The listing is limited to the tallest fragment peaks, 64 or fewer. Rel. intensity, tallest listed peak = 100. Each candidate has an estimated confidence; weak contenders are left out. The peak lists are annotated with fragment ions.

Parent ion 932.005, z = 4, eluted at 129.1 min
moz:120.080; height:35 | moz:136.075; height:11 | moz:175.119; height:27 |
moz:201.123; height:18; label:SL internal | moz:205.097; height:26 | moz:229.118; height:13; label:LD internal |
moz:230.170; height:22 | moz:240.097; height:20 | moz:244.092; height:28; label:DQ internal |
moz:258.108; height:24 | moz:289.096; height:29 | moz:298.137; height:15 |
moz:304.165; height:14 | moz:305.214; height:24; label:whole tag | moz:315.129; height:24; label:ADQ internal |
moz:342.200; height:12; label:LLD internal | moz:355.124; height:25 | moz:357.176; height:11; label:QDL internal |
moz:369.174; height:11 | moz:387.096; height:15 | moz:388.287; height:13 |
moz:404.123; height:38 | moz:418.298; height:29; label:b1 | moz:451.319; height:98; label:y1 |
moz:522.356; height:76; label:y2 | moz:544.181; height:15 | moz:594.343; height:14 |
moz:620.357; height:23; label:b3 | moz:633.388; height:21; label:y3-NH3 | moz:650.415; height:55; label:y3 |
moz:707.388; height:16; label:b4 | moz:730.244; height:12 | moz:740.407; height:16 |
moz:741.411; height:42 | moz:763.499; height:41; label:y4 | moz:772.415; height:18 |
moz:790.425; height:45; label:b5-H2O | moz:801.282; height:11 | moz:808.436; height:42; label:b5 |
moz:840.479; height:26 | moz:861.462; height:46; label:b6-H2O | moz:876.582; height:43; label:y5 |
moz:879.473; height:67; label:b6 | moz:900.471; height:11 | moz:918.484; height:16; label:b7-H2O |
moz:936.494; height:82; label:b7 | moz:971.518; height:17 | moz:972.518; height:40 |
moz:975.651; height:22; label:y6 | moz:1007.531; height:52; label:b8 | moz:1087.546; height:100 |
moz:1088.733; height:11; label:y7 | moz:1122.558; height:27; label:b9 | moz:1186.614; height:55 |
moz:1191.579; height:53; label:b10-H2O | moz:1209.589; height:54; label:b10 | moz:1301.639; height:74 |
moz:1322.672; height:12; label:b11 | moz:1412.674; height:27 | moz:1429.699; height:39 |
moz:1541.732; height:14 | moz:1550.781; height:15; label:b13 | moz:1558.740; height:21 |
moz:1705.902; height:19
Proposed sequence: (tmtpro)-LSDSTAGADSLLDISSEADQQDLLVLLQAK(tmtpro)
Match probability: 99%
Modifications: a TMTpro tag on the N-terminus and a TMTpro tag on K30
Molecular formula: C148[13C]14H272N36[15N]4O58
Matched intensity: 54%
Bonds covered: 18 of 29
Protein match: Ankycorbin (Rai14, Q9EP71)
Protein's organism: Mus musculus
Observed mass: 3723.991 Da
Residues whose order the peaks leave open: S2-D3, L12-D13, I14-L23

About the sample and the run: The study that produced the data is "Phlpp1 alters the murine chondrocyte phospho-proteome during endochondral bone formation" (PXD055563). Sample species: Mus musculus. The sample: material: chondrocytes; extract: total protein (unenriched); fraction: 01. Protein digestion was performed with trypsin. The spectra were recorded on Orbitrap Fusion Lumos.